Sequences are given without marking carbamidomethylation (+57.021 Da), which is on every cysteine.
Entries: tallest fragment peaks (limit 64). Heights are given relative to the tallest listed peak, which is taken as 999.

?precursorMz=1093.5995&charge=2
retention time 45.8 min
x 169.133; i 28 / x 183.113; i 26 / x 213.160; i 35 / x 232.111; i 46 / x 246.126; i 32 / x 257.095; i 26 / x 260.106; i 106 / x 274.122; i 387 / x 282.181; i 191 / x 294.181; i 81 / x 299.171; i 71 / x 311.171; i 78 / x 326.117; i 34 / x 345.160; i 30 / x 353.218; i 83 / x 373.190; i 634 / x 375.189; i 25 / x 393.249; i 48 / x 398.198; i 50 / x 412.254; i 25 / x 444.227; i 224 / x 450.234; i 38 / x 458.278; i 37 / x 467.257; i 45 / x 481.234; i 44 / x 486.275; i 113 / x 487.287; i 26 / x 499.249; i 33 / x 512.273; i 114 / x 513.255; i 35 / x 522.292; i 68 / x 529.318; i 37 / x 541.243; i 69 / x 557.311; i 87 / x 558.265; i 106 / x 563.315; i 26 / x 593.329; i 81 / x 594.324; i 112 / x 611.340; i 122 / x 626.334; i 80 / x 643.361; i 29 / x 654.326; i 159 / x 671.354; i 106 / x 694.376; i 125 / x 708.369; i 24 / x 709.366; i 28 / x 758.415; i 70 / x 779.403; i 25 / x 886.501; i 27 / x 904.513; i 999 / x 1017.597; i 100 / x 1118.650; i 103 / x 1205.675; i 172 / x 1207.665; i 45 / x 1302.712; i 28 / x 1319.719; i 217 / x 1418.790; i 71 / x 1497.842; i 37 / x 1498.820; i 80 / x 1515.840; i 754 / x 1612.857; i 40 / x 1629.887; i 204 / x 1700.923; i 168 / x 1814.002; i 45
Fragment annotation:
y2 +FK: 294.181
y3 +V: 393.249
y4 +E: 522.292
y5 +A: 593.329
y6 +T: 694.376
y8 +PI: 904.513
y9 +I: 1017.597
y10 +T: 1118.650
y11 +S: 1205.675
y12 +N: 1319.719
y13 +V: 1418.790
y14 +P: 1515.840
y15 +N: 1629.887
y16 +A: 1700.923
y17 +I: 1814.002
b2 +IC: 274.122
b3 +V: 373.190
b4 +I: 486.275
b5 +A: 557.311
b6 +N: 671.354
y8-H2O: 886.501
y14-H2O: 1497.842
y14-NH3: 1498.820
y15-NH3: 1612.857
b6-NH3: 654.326
a2: 246.126
a4: 458.278
a5: 529.318
a6: 643.361
internal-VI: 213.160
internal-CV-CO: 232.111
internal-CV: 260.106
internal-IAN: 299.171
internal-NPV: 311.171
internal-CVIA: 444.227
internal-PVNST: 499.249
internal-PITAE: 512.273
internal-PITAEV: 611.340
Putative peptide: ICVIANPVNSTIPITAEVFK
Confidence: almost certain
Formula: C99H164N24O29S | Monoisotopic mass: 2185.1817 Da | Precursor error: +1.3 ppm | Matched intensity: 82% | Bonds covered: 16 of 19 | Observed mass: 2185.184 Da | Stretches of unproven order: I1-C2, P13-I14, F19-K20

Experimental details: The sample comes from Homo sapiens. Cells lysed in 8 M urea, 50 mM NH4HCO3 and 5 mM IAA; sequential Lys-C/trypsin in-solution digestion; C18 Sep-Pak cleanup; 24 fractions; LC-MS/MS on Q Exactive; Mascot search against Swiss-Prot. The sample: run type: fraction series; strain: Hep3B; material: cells; health: hepatocellular carcinoma; method: Q Exactive, data-dependent LC-MS/MS; fraction: fraction 16. Fragmentation was carried out by HCD.